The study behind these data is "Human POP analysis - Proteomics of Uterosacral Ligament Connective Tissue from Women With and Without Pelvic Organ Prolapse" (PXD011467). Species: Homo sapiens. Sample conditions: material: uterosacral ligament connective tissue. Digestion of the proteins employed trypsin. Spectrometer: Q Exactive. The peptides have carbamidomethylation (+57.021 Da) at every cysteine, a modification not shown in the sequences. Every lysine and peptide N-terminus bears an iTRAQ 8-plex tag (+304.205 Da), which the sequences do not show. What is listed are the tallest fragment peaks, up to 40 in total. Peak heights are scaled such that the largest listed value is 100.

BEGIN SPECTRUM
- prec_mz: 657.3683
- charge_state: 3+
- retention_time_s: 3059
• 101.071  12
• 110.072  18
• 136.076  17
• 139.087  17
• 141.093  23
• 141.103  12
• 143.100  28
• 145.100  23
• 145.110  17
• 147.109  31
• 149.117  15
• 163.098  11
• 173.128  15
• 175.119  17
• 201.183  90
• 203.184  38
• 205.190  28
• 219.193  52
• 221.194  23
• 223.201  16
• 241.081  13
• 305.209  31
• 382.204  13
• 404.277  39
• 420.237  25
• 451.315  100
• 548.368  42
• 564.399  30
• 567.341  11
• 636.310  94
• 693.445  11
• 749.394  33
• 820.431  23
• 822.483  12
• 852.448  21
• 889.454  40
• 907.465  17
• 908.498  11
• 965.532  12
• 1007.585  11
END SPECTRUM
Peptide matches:
1. DTDIASLQEELK - 99%
PTMs: only the fixed ones
Precursor mass error: +0.1 ppm
Share of listed intensity explained: 39%
Bonds covered: 9 of 11
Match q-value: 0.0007
Protein's organism: Homo sapiens
Order taken from the database: T2-D3, L7-Q8
Peak assignments:
* 451.315 = y1
* 636.310 = b3
* 889.454 = b6-H2O
* 749.394 = b4
* 305.209 = tag ion
* 564.399 = y2
* 420.237 = b1
* 820.431 = b5
* 907.465 = b6
* 101.071 = immonium Q
* 822.483 = y4
* 693.445 = y3